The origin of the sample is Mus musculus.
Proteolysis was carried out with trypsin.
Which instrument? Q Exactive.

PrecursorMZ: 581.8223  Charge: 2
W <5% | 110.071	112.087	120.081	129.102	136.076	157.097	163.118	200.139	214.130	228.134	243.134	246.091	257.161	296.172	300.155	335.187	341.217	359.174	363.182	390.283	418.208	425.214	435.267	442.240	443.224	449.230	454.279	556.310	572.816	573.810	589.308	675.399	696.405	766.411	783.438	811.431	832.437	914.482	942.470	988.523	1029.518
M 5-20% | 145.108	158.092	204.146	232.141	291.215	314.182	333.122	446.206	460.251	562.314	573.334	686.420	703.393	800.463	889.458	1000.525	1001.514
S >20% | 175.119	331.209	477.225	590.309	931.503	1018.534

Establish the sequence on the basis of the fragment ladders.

Precursor at m/z 581.8223 and 2+, hence neutral mass 1161.630 Da.

y-ion ladder, read starting at the C-terminus, from H2O plus a proton (19.018):
y1 175.119: +156.101 = R
y? 331.209: +156.090 = a gap that fits R, or G + V (order open)
y? 460.251: +129.042 = E
y? 573.334: +113.083 = L/I
y? 686.420: +113.086 = L/I
y? 800.463: +114.043 = N
y? 931.503: +131.040 = M
The last y ion falls 231.13 short of MH+, which corresponds to S with the terminal +144.10

From the N-terminus, the b series, with one proton (1.007) as its origin:
b1 232.141: +231.134 = S with the terminal +144.10
b2 363.182: +131.041 = M
b3 477.225: +114.043 = N
b4 590.309: +113.084 = L/I
b5 703.393: +113.084 = L/I
b6 832.437: +129.044 = E
b7 889.458: +57.021 = G
b8 988.523: +99.065 = V
Step from the final b ion to the whole peptide (MH+ - H2O): 156.10 = R

[iTRAQ4plex]-SMNLIEGVR, calculated mass 1161.630 Da, is the peptide that was matched. Caveat: nothing in these steps tells L from I.

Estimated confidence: near certain
Interpreted peaks:
175.119: y1
331.209: y3
460.251: y4
573.334: y5
686.420: y6
800.463: y7
931.503: y8
232.141: b1
363.182: b2
477.225: b3
590.309: b4
703.393: b5
832.437: b6
889.458: b7
988.523: b8
158.092: y1-NH3
257.161: y2-NH3
314.182: y3-NH3
442.240: y4-H2O
443.224: y4-NH3
556.310: y5-NH3
783.438: y7-NH3
914.482: y8-NH3
204.146: a1
335.187: a2
449.230: a3
562.314: a4
675.399: a5
572.816: precursor-H2O 2+
129.102: int(GV-CO)
157.097: int(GV)
200.139: int(NL-CO)
228.134: int(NL)
243.134: int(IE)
246.091: int(MN)
300.155: int(IEG)
341.217: int(NLI)
359.174: int(MNL)
112.087: Imm-R-NH3
145.108: cleaved tag